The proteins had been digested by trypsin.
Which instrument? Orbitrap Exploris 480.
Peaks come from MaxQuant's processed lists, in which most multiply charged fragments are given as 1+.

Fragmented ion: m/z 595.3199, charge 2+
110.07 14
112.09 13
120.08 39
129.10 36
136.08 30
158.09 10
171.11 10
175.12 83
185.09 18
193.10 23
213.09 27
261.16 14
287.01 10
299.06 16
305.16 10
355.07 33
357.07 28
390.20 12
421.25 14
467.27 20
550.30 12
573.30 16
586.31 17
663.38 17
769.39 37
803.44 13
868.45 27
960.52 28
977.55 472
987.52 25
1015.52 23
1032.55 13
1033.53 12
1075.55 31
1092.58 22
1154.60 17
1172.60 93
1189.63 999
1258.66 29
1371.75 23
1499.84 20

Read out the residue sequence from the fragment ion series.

A neutral mass of 1188.625 Da follows from the precursor at m/z 595.3199 with charge 2+.

y ions, from the C-terminus, starting at water plus a proton (19.018):
y1 175.12: +156.10 = R
y3 421.25: +246.13 = a mass that would fit F + V
y4 550.30: +129.05 = E
y5 663.38: +113.08 = L/I
y? 977.55: +314.17 = a mass that would fit K + W
y? 1092.58: +115.03 = D
MH+ exceeds the last y ion by 97.05, corresponding to P

b ladder from the N-terminus, baseline proton = 1.007:
b2 213.09: +212.08 = a mass that would fit D + P
b? 769.39: +556.30 = an unassigned stretch
b? 868.45: +99.06 = V
b? 1015.52: +147.07 = F
Going from the last b ion to the whole peptide (MH+ minus water): 156.10 = R

These steps get as far as PD[314.17]LEVFR, leaving the gaps open. Mass does not tell L from I, so L stands for either.

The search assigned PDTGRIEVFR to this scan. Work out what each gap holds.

314.17 = TGR (calculated 314.170)
Calculated mass 1188.625 Da; observed 1188.625 Da.

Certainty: 99%
Explained peaks: imm R-NH3 112.09; imm F 120.08; y1-NH3 158.09; y1 175.12; a2 185.09; b2 213.09; y2-NH3 305.16; y3 421.25; y4 550.30; precursor-H2O(2+) 586.31; y5 663.38; b7 769.39; b8 868.45; y8-NH3 960.52; y8 977.55; a9 987.52; b9 1015.52; y9-NH3 1075.55; y9 1092.58; precursor 1189.63